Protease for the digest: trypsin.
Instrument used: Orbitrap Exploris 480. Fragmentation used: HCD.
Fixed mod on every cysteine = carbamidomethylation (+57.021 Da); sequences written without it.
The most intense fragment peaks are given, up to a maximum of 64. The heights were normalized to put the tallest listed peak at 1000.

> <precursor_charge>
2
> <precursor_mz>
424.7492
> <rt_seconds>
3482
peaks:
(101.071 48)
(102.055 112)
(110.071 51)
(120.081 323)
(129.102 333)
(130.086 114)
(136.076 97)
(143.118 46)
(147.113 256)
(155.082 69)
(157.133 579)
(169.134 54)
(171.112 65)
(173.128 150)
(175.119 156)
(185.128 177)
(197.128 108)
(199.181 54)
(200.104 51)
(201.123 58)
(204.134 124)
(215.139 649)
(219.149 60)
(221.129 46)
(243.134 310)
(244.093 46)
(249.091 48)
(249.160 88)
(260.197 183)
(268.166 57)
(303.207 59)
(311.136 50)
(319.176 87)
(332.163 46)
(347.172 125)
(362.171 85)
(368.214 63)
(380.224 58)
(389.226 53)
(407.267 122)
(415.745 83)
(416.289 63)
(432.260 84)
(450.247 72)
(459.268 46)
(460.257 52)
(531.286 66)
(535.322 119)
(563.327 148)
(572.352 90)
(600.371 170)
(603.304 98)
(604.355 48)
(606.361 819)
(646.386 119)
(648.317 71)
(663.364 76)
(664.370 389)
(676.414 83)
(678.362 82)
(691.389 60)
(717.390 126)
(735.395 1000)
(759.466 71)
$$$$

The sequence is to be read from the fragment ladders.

The precursor is at m/z 424.7492, its charge is 2+, and its neutral mass is 847.484 Da.

y series read C-terminus first; origin at water plus a proton (19.018):
y1 147.113: +128.095 = K
y2 260.197: +113.084 = L/I
y3 407.267: +147.070 = F
y(n) 535.322: +128.055 = possibly Q, or A + G
y(n) 606.361: +71.039 = A
y(n) 735.395: +129.034 = E
Final y -> MH+: 113.10 = L/I

Combined: LEA{128.055}FLK. These steps give only the mass of each gap. Mass does not tell L from I, so L stands for either.

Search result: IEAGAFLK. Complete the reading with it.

128.055: GA, 128.059 by calculation
Whole peptide: calculated 847.480 Da, measured 847.484.

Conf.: near certain, 99%
What each peak is:
* 147.113 = y1 +K
* 260.197 = y2 +L
* 407.267 = y3 +F
* 535.322 = y5 +GA
* 268.166 = y5²⁺
* 606.361 = y6 +A
* 735.395 = y7 +E
* 243.134 = b2 +IE
* 129.102 = y1-H2O
* 130.086 = y1-NH3
* 717.390 = y7-H2O
* 215.139 = a2
* 415.745 = p-H2O²⁺
* 200.104 = int(AGA)
* 347.172 = int(AGAF)
* 102.055 = immonium E
* 120.081 = immonium F